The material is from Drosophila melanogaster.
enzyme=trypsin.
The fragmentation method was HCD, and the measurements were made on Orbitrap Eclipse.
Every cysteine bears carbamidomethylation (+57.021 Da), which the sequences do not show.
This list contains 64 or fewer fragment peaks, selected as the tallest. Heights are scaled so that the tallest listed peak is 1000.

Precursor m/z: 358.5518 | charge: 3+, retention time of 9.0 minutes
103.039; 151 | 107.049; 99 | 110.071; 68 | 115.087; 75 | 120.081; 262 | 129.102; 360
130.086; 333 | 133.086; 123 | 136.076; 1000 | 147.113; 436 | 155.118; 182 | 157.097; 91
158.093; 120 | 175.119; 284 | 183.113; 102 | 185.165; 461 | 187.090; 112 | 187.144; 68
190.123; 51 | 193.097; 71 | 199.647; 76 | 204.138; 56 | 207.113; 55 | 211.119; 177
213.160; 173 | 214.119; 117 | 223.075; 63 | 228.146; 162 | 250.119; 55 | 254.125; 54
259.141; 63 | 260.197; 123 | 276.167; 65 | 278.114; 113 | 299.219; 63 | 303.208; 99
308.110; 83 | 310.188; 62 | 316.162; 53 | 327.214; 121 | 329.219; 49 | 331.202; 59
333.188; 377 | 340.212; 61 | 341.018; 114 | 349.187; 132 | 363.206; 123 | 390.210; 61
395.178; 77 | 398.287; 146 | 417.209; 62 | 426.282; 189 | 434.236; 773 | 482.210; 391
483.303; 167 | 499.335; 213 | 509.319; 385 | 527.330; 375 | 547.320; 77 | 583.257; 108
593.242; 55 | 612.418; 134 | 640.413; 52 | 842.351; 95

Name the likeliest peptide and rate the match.
ARVVTITGTR
ID confidence: very high
Not ruled out: nothing close

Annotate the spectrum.
m/z 175.12: y1
m/z 276.17: y2
m/z 333.19: y3
m/z 434.24: y4
m/z 547.32: y5
m/z 228.15: b2
m/z 327.21: b3
m/z 426.28: b4
m/z 527.33: b5
m/z 640.41: b6
m/z 158.09: y1-NH3
m/z 259.14: y2-NH3
m/z 316.16: y3-NH3
m/z 417.21: y4-NH3
m/z 211.12: b2-NH3
m/z 310.19: b3-NH3
m/z 509.32: b5-H2O
m/z 299.22: a3
m/z 398.29: a4
m/z 499.34: a5
m/z 612.42: a6